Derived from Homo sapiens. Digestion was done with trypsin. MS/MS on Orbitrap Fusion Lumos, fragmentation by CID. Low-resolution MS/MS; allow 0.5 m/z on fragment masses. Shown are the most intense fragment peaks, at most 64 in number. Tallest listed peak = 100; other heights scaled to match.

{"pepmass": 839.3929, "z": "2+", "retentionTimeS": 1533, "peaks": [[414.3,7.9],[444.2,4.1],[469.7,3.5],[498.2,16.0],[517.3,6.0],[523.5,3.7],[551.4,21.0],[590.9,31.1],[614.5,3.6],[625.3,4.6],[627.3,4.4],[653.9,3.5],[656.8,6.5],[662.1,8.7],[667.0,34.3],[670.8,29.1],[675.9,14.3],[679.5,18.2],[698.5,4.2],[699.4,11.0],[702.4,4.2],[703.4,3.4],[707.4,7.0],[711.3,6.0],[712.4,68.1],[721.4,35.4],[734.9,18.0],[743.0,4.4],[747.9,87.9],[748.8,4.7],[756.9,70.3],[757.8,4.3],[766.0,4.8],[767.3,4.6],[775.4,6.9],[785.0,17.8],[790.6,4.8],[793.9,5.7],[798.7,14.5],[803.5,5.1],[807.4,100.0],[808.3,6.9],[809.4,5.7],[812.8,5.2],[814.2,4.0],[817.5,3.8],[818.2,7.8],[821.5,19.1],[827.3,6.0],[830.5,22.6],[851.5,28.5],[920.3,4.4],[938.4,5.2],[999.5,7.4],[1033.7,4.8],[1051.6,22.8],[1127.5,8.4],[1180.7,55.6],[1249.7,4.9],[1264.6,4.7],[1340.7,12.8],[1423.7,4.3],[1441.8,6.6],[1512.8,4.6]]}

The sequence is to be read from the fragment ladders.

Precursor m/z 839.3929 at 2+ works out to 1676.771 Da neutral mass.

y ladder, starting at 19.018 for water plus a proton, read from the C-terminus:
y 498.2: +479.2 = an unresolved gap
y 627.3: +129.1 = E
y 827.3: +200.0 = a gap that fits A + E, or L/I + S, or T + V (order open)
y 999.5: +172.2 = a gap that fits A + T, or D + G (order open)
y 1127.5: +128.0 = Q
y 1264.6: +137.1 = H
From the end of the y ladder to the whole peptide (MH+): 413.2 = a gap that fits A + L/I, or P + S, after taking off the terminal +229.16 (order open)

b ladder, read from the N-terminal end, beginning with a proton (1.007):
b2 414.3: +413.3 = a gap that fits A + L/I, or P + S, after taking off the terminal +229.16 (order open)
b3 551.4: +137.1 = H
b4 679.5: +128.1 = Q
b6 851.5: +172.0 = a gap that fits A + T, or D + G (order open)
b7 938.4: +86.9 = S
b8 1051.6: +113.2 = L/I
b9 1180.7: +129.1 = E
b10 1340.7: +160.0 = C(+57.02)
b11 1441.8: +101.1 = T
b12 1512.8: +71.0 = A
MH+ minus water minus the last b ion: 147.0 = tentatively F, or M(+15.99)

Putting the steps together: [gap 413.3]HQ[gap 172.0]SLEC(+57.02)TA[gap 147.0]. This is not a full sequence. Each L may be isoleucine.

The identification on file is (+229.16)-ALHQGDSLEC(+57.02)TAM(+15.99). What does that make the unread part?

413.3: (+229.16)-AL, 413.284 by calculation
172.0: GD, 172.048 by calculation
147.0: M(+15.99), 147.035 by calculation
Peptide mass: 1676.770 Da (calculated).

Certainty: almost certain, 99%
Marked peaks:
mz,ion
414.3,b2
498.2,y4
523.5,a3
551.4,b3
590.9,b9(2+)
627.3,y5
662.1,b10-H2O(2+)
670.8,b10(2+)
679.5,b4
721.4,b11(2+)
756.9,b12(2+)
827.3,y7
830.5,prec-H2O(2+)
851.5,b6
938.4,b7
999.5,y9
1033.7,b8-H2O
1051.6,b8
1127.5,y10
1180.7,b9
1264.6,y11
1340.7,b10
1423.7,b11-H2O
1441.8,b11
1512.8,b12